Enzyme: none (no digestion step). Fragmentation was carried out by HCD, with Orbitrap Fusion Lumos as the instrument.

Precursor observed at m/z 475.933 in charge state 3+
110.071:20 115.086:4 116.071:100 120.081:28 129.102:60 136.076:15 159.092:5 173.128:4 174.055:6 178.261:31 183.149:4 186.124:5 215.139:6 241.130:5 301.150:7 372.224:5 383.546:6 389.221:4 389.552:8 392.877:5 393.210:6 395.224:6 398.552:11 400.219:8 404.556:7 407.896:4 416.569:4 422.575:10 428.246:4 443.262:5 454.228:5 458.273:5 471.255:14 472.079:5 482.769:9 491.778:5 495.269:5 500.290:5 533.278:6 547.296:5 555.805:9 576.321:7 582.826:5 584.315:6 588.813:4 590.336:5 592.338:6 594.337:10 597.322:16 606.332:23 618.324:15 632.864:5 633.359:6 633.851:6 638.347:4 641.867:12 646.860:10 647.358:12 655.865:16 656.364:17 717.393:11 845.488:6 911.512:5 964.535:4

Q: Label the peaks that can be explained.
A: 116.071 = y1, 215.139 = y2, 186.124 = b2, 301.150 = b3, 400.219 = b4, 471.255 = b5, 618.324 = b6, 717.393 = b7, 845.488 = b8, 491.778 = b9^2+, 555.805 = b10^2+, 606.332 = b11^2+, 655.865 = b12^2+, 454.228 = b5-NH3, 964.535 = b9-H2O, 482.769 = b9-H2O^2+, 547.296 = b10-NH3^2+, 597.322 = b11-H2O^2+, 646.860 = b12-H2O^2+, 372.224 = a4, 443.262 = a5, 495.269 = int KHQT, 110.071 = H immonium, 120.081 = F immonium, 647.358 = b12-H2O^2+ iso1, 656.364 = b12^2+ iso1

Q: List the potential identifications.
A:
- KGDVAFVKHQTVP (secure)

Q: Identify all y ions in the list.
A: y1 and y2.

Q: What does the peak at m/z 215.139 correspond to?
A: The m/z 215.139 peak is y2, meaning the last 2 residues (VP), charge 1+.